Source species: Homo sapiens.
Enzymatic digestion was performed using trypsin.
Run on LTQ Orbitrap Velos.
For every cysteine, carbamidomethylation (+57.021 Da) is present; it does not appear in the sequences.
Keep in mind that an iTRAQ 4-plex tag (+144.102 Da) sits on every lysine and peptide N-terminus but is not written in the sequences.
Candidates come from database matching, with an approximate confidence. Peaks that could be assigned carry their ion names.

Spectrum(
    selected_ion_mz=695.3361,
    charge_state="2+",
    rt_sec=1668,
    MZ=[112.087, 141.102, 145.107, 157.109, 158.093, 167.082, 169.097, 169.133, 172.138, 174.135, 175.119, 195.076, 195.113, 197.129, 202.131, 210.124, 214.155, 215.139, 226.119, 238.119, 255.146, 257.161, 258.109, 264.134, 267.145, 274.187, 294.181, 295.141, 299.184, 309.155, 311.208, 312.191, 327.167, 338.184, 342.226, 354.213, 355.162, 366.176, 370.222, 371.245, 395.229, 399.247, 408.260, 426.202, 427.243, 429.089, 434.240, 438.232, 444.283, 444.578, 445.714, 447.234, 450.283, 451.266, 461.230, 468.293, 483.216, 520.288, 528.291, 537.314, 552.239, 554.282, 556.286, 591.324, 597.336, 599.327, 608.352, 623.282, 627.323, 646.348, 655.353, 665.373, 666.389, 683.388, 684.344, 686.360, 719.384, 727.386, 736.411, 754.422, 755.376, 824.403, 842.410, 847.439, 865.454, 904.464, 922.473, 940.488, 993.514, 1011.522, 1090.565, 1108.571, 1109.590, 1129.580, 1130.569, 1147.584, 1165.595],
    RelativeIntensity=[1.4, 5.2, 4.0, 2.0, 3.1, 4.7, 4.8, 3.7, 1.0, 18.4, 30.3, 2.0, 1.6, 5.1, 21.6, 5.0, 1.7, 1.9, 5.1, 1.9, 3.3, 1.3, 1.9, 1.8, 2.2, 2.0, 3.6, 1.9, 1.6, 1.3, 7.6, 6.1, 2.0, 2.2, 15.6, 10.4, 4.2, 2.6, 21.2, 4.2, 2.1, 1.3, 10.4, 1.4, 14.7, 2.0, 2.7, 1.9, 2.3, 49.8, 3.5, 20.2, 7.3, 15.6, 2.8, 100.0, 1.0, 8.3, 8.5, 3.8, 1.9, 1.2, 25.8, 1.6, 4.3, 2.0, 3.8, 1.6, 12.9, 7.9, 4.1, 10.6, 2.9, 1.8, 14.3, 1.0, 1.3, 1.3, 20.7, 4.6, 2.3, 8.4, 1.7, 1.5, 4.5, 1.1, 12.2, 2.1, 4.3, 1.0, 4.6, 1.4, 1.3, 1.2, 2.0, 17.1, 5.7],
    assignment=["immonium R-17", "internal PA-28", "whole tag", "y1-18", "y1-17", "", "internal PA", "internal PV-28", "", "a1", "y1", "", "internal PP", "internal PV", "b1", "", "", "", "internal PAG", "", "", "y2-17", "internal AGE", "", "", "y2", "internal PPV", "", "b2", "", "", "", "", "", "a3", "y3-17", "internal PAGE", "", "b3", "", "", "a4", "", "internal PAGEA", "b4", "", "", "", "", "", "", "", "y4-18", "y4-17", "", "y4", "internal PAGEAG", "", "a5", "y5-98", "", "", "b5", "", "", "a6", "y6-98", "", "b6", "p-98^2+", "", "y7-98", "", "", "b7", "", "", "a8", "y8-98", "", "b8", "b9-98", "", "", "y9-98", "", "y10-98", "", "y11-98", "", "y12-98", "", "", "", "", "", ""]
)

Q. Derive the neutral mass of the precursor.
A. With 1.00728 as the proton mass, (m/z − 1.00728) × 2 = 1388.658 Da.

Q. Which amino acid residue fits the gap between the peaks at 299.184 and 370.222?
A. For a gap of 71.038, the match is alanine (A), with residue mass 71.037.

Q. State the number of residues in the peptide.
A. Peptide length = 13 residues.

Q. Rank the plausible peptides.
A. GPAGEAGAS[+79.9663]PPVR (99%)

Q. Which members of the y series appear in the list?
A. y1, y2 and y4.

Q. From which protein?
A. Beta-2-syntrophin (SNTB2, Q13425), residues 102 to 114.

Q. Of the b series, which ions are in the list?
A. b1, b2, b3, b4, b5, b6, b7 and b8.